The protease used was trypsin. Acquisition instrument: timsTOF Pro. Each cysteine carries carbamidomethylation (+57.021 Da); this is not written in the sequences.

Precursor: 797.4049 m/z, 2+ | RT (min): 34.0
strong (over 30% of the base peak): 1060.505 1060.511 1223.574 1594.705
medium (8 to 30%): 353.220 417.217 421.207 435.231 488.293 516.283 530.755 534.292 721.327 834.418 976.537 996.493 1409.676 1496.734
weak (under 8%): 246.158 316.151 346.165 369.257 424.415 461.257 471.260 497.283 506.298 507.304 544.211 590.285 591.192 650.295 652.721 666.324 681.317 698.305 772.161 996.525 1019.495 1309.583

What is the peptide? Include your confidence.
LAVSYPEIAEM[Oxidation]QAR, 99%

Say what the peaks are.
1223.574: y10
1060.511: y9
534.292: b5
721.327: y6
516.283: b5-H2O
353.220: b4-H2O
530.755: y9²⁺
1409.676: y12
834.418: y7
421.207: internal AVSY
650.295: y5
506.298: a5
246.158: y2

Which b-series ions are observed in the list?
b5.